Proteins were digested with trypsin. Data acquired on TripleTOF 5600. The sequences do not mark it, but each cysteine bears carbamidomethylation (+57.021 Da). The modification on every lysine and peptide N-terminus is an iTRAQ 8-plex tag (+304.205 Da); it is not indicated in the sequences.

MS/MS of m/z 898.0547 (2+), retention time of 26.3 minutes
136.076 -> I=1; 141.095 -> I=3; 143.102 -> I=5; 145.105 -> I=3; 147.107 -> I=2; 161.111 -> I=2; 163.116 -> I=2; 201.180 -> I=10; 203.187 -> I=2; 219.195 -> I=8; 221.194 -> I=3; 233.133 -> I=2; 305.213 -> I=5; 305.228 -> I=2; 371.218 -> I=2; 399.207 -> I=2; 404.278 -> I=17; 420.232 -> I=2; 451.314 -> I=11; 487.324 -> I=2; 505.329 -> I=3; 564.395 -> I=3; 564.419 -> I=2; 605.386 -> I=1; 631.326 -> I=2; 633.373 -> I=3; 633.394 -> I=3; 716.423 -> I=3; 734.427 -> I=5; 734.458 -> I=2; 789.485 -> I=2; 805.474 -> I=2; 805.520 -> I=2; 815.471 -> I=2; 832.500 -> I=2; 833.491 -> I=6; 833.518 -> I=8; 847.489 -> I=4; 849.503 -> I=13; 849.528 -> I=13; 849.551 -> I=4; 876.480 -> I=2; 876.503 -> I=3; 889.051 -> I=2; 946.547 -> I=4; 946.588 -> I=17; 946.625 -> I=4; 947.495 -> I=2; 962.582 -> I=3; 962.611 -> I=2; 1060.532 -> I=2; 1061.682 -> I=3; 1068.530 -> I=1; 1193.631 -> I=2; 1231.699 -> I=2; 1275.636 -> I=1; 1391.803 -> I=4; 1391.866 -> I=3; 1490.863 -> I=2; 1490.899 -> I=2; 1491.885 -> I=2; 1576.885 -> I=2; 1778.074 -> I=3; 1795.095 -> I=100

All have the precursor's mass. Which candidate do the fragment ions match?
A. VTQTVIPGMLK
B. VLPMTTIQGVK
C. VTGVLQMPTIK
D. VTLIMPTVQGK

A fits best.

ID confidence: almost certain, 99%
Fragment assignments:
y1	451.314
y2	564.395
y5	849.528
y6	962.611
y7	1061.682
y10	1391.803
b1	404.278
b2	505.329
b3	633.394
b4	734.427
b5	833.491
b6	946.588
b9	1231.699
y5-17	832.500
b2-18	487.324
b4-18	716.423
a3	605.386
parent-18^2	889.051
parent	1795.095
int. IPGM	399.207
intact tag	305.213